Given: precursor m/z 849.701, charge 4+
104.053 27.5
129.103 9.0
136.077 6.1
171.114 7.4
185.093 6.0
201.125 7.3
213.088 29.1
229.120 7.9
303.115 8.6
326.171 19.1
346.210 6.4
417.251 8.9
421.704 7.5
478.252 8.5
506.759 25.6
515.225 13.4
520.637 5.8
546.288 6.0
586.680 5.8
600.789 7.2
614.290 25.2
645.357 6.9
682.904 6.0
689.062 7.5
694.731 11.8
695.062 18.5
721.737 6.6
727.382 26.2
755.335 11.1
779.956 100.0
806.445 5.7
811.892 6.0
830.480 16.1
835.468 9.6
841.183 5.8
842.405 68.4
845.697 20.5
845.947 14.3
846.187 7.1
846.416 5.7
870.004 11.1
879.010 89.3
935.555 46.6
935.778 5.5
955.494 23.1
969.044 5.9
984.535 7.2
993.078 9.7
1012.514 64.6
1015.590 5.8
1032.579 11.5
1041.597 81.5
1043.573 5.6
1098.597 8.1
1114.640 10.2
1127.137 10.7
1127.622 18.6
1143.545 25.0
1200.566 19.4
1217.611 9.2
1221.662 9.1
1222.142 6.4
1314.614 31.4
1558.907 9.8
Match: RNEDVIDLGMGNPDLPTPPHIVEKLVEAAQK [secure]
PTMs: none
Formula: C148H243N41O48S
Calculated monoisotopic mass: 3394.7555 Da
Share of listed intensity explained: 86%
Bond coverage: 22 of 30
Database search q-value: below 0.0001
Assigned peaks: 104.053 [Imm-M] | 129.103 [y1-H2O+] | 136.077 [b2++] | 171.114 [int(LG)] | 185.093 [int(PD-CO)] | 201.125 [int(ID-CO)] | 213.088 [int(PD)] | 229.120 [int(ID)] | 303.115 [int(MGN)] | 326.171 [int(PDL)] | 346.210 [y3+] | 417.251 [y4+] | 421.704 [b7++] | 478.252 [b8++] | 506.759 [b9++] | 515.225 [b4+] | 546.288 [y5+] | 600.789 [b11++] | 614.290 [b5+] | 645.357 [y6+] | 682.904 [y12++] | 694.731 [y19+++] | 695.062 [y19+++ M+1] | 727.382 [b6+] | 755.335 [b14-NH3++] | 779.956 [y14++] | 811.892 [b15-NH3++] | 830.480 [y15++] | 842.405 [b7+] | 870.004 [y16-H2O++] | 879.010 [y16++] | 935.555 [y17++] | 955.494 [b8+] | 984.535 [y18-NH3++] | 993.078 [y18++] | 1012.514 [b9+] | 1015.590 [y9+] | 1032.579 [y19-H2O++] | 1041.597 [y19++] | 1098.597 [y20++] | 1114.640 [y10+] | 1127.137 [y21++] | 1143.545 [b10+] | 1200.566 [b11+] | 1314.614 [b12+] | 1558.907 [y14+]

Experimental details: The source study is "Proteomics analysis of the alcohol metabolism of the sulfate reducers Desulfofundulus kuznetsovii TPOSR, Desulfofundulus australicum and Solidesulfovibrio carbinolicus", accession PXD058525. Protein digestion was performed with trypsin. Tandem mass spectra were obtained on Orbitrap Exploris 480 by means of HCD fragmentation.